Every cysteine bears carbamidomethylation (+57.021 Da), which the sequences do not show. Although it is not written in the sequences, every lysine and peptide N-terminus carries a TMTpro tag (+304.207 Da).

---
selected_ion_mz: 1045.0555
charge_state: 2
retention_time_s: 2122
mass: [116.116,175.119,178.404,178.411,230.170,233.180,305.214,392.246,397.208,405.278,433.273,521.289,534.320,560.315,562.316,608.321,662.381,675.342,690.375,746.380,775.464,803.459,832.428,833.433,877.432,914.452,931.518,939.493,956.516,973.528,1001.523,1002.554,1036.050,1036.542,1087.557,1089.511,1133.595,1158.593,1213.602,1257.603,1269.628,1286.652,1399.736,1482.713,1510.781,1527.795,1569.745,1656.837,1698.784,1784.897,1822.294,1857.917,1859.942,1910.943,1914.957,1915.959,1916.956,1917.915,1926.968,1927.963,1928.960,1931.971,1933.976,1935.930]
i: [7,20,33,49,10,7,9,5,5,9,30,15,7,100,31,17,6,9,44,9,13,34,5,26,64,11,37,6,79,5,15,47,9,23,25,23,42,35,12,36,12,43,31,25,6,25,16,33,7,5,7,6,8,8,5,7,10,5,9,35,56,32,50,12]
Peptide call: QEQIQAMPLADSQAVR, 99%
Modified residues: only the fixed ones | Molecular formula: C82[13C]7H150N24[15N]2O29S | Mass error: +0.3 ppm | Intensity explained: 55% | Bond coverage: 11 of 15 | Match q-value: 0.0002 | Protein: Plectin (PLEC, Q15149) | Residues: 1367-1382
What each peak is: {"175.12": "y1", "560.32": "y5", "675.34": "y6", "746.38": "y7", "956.52": "y9", "1087.56": "y10", "1158.59": "y11", "1286.65": "y12", "1399.74": "y13", "1527.80": "y14", "1656.84": "y15", "433.27": "b1", "562.32": "b2", "690.38": "b3", "803.46": "b4", "931.52": "b5", "1002.55": "b6", "1133.60": "b7", "939.49": "y9-17", "1269.63": "y12-17", "1510.78": "y14-17", "405.28": "a1", "534.32": "a2", "662.38": "a3", "775.46": "a4", "1036.05": "precursor-18(2+)", "1036.54": "precursor-17(2+)", "397.21": "int. PLAD", "305.21": "cleaved tag"}

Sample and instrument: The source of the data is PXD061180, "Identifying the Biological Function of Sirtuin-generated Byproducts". The sample was sourced from Homo sapiens. Experimental condition: strain: HCT116; material: cell lysate; extract: soluble fraction after 48-58 °C heat gradient; multiplexed treatments: water control, O-acetyl-ADP-ribose, ADP-ribose, nicotinamide, NAD, AMP (1 mM each). Digestion enzyme: trypsin. How were the spectra acquired? On Orbitrap Fusion Lumos, using HCD.